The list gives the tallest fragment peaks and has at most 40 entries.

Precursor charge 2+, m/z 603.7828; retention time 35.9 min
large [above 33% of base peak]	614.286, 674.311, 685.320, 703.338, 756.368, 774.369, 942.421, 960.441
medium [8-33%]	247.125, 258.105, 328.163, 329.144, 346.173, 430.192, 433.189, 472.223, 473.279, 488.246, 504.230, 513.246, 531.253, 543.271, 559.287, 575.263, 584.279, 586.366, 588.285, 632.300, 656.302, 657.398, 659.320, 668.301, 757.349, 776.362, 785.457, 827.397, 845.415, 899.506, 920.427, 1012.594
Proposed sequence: ANTPFTAAADID
Confidence: near certain
Modified residues: none | Chemical formula: C52H79N13O20 | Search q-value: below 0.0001 | Protein match: S-layer protein (rsaA, P35828) | Location: 178-189 | Species: Caulobacter vibrioides
Labelled peaks:
- 247.125: y2
- 433.189: y4
- 504.230: y5
- 575.263: y6
- 920.427: y9
- 531.253: b5
- 632.300: b6
- 703.338: b7
- 774.369: b8
- 845.415: b9
- 960.441: b10
- 513.246: b5-H2O
- 614.286: b6-H2O
- 685.320: b7-H2O
- 756.368: b8-H2O
- 757.349: b8-NH3
- 827.397: b9-H2O
- 942.421: b10-H2O
- 258.105: internal AAD
- 328.163: internal TPF-H2O
- 329.144: internal AAAD
- 346.173: internal TPF
- 488.246: internal PFTAA
- 559.287: internal PFTAAA

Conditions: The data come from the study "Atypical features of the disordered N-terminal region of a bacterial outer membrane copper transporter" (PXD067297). Organism: Caulobacter vibrioides NA1000. Caulobacter vibrioides strains with mutated or truncated PcoB (outer membrane copper transporter) and PcoA were compared by proteomics of periplasmic/outer membrane fractions. The study asks how the PcoB N-terminal domain affects PcoA and PcoB abundance and stability. Experimental condition: strain: NA1000; medium: PYE. The protease here was trypsin. The instrument in this experiment was timsTOF Pro.